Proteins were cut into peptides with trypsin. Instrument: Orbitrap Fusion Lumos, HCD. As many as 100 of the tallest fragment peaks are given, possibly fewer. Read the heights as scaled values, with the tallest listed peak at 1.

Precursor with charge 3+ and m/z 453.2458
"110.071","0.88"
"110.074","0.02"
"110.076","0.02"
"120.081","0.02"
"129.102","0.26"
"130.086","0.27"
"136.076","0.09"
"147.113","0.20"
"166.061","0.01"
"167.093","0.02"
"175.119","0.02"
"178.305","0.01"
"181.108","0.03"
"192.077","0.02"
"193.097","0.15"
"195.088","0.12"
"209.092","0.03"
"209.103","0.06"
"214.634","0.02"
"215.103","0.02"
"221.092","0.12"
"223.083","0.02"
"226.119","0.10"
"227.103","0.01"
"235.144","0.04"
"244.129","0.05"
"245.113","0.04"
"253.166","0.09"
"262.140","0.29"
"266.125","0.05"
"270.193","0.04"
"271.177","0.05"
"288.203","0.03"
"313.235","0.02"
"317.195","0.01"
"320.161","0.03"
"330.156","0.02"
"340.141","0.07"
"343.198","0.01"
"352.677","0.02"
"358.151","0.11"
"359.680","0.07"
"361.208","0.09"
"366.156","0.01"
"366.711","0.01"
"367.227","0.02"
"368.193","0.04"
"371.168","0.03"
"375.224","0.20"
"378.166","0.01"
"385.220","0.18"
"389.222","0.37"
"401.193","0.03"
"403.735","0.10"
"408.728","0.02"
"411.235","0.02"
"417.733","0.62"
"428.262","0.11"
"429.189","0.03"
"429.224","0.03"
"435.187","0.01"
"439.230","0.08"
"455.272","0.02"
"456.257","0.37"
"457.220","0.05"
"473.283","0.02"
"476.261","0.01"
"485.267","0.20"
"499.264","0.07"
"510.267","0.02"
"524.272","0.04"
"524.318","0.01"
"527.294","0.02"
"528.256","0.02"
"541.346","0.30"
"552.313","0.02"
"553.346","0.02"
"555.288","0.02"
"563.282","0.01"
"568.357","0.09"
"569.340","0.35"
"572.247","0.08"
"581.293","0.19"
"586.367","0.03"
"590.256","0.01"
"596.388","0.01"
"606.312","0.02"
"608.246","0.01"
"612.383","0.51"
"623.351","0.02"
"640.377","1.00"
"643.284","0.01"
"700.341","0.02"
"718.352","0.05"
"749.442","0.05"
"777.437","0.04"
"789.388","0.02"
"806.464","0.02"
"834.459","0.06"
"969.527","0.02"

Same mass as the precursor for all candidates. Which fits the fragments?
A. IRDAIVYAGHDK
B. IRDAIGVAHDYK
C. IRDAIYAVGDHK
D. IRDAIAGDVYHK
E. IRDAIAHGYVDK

Answer: E

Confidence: 99%
Peak assignments: 110.071 = immonium H | 129.102 = y1-H2O | 130.086 = y1-NH3 | 136.076 = immonium Y | 147.113 = y1 | 167.093 = internal HG-CO | 181.108 = y3^2 | 193.097 = internal GY-CO | 195.088 = internal HG | 209.103 = internal AH | 215.103 = internal VD | 221.092 = internal GY | 244.129 = y2-H2O | 245.113 = y2-NH3 | 253.166 = b2-NH3 | 262.140 = y2 | 266.125 = internal AHG | 270.193 = b2 | 320.161 = internal GYV | 343.198 = y3-H2O | 358.151 = internal HGY | 359.680 = y6^2 | 361.208 = y3 | 368.193 = b3-NH3 | 378.166 = internal YVD | 385.220 = b3 | 389.222 = b7^2 | 408.728 = b8-H2O^2 | 417.733 = b8^2 | 428.262 = a4 | 429.189 = internal AHGY | 435.187 = internal GYVD | 439.230 = b4-NH3 | 456.257 = b4 | 457.220 = internal HGYV | 499.264 = b9^2 | 524.272 = y4 | 541.346 = a5 | 552.313 = b5-NH3 | 563.282 = y5-H2O | 569.340 = b5 | 581.293 = y5 | 606.312 = b11^2 | 612.383 = a6 | 623.351 = b6-NH3 | 640.377 = b6 | 700.341 = y6-H2O | 718.352 = y6 | 749.442 = a7 | 777.437 = b7 | 789.388 = y7 | 806.464 = a8 | 834.459 = b8